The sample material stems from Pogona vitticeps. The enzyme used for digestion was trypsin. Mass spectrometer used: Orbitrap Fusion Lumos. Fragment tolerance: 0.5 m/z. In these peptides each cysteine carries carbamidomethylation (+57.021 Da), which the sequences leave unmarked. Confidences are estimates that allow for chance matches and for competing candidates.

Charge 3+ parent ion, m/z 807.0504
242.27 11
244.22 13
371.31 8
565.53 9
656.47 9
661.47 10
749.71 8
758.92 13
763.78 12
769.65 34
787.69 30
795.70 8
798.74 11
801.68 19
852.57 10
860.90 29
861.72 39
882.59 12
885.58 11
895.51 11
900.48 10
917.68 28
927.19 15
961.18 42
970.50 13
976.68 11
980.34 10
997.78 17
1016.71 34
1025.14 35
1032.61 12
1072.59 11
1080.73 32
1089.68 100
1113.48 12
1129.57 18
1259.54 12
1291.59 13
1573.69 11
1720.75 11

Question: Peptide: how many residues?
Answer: Its length is 20 residues.

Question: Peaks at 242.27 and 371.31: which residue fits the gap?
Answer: The difference is 129.04, which corresponds to glutamate (E), residue mass 129.04.

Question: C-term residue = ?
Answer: K, that is, lysine.

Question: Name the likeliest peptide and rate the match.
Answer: LKEQSIFGEQEDDEDRQQPK
P(correct): 0.99

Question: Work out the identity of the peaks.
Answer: 242.27: b2+; 244.22: y2+; 371.31: b3+; 656.47: y5+; 758.92: y12++; 769.65: y19+++; 787.69: y13++; 860.90: y14++; 882.59: b15++; 885.58: b8-H2O+; 900.48: y7+; 917.68: y15++; 961.18: y16++; 1025.14: y17++; 1032.61: b9+; 1080.73: y18-H2O++; 1089.68: y18++; 1113.48: y9-NH3+; 1259.54: y10+; 1573.69: y13+; 1720.75: y14+

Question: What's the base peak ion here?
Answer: m/z 1089.68 represents y18++, namely the last 18 residues (EQSIFGEQEDDEDRQQPK), charge 2+.

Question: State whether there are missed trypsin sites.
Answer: 2 missed: after K2 and R16.

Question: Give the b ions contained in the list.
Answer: b2, b3, b9 and b15.

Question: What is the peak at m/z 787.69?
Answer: The identity of the m/z 787.69 peak is y13++: the last 13 residues (GEQEDDEDRQQPK), charge 2+.